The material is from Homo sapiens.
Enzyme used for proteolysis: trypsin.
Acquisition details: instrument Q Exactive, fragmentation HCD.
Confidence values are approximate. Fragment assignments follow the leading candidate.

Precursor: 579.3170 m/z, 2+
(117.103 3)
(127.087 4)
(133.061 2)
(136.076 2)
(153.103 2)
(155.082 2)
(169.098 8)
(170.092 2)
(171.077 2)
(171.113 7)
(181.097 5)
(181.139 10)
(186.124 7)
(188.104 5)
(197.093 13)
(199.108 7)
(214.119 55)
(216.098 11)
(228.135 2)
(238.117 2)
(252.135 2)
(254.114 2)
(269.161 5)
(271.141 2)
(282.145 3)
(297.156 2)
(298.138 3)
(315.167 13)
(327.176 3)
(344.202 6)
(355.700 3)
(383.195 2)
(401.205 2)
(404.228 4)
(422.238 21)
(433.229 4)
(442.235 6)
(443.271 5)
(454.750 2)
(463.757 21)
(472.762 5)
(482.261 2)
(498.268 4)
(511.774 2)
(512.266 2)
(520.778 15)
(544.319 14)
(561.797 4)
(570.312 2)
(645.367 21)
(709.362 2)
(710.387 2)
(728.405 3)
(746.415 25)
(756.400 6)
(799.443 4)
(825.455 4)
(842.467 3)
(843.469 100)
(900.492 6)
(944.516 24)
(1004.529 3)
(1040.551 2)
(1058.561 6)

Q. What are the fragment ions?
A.
181.139  y1
344.202  y2
443.271  y3
544.319  y4
645.367  y5
746.415  y6
843.469  y7
422.238  y7^2+
944.516  y8
472.762  y8^2+
1058.561  y9
214.119  b2
315.167  b3
327.176  y2-17
728.405  y6-18
825.455  y7-18
463.757  y8-18^2+
1040.551  y9-18
520.778  y9-18^2+
197.093  b2-17
297.156  b3-18
298.138  b3-17
186.124  a2
570.312  parent-18^2+
171.113  int(TP-28)
181.097  int(TP-18)
188.104  int(NT-28)
199.108  int(TP)
216.098  int(NT)
401.205  int(TPTT)
136.076  imm(Y)

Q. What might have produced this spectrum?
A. VNTPTTTVYR[+6.0201] 99%

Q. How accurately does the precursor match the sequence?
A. Since the calculated m/z is 579.3165, the error works out to +0.9 ppm.

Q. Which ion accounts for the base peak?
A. The ion at m/z 843.469 is y7, corresponding to the last 7 residues (PTTTVYR), charge 1+.

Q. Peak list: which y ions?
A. y1, y2, y3, y4, y5, y6, y7, y8 and y9.

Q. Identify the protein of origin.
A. Threonine--tRNA ligase 1, cytoplasmic (TARS1, P26639), residues 244 to 253.